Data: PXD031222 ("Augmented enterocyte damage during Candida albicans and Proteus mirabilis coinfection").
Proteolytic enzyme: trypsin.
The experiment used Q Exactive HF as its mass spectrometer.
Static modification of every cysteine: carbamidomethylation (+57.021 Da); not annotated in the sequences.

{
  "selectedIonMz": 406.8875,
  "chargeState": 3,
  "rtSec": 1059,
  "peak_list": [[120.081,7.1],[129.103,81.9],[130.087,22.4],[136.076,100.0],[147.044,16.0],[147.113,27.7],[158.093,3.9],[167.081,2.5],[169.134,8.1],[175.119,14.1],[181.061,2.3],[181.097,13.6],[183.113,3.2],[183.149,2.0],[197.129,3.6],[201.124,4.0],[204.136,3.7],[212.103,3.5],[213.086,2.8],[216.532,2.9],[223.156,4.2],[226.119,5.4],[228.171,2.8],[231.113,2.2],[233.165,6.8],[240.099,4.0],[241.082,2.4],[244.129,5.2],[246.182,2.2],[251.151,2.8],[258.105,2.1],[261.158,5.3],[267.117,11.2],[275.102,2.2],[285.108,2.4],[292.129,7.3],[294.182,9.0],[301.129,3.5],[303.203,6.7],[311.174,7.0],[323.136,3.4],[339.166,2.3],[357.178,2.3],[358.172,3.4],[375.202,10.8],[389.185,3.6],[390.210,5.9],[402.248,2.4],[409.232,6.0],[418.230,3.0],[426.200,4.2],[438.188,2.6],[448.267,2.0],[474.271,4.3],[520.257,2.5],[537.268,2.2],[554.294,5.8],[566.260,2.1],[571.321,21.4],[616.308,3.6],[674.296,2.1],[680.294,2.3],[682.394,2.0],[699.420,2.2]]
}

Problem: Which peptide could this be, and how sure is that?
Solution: YQEVKPVNNK
Assignment confidence: near certain, 99%
Runners-up: n/a

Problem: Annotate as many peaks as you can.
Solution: [(129.10, "y1-H2O+"), (130.09, "y1-NH3+"), (136.08, "immonium Y"), (147.11, "y1+"), (169.13, "int PV-CO"), (197.13, "int PV"), (228.17, "int VK"), (244.13, "y2-NH3+"), (261.16, "y2+"), (275.10, "b2-NH3+"), (292.13, "b2+"), (311.17, "int PVN"), (339.17, "int QEV-H2O"), (357.18, "int QEV"), (358.17, "y3-NH3+"), (375.20, "y3+"), (474.27, "y4+"), (554.29, "y5-NH3+"), (571.32, "y5+"), (682.39, "y6-NH3+"), (699.42, "y6+")]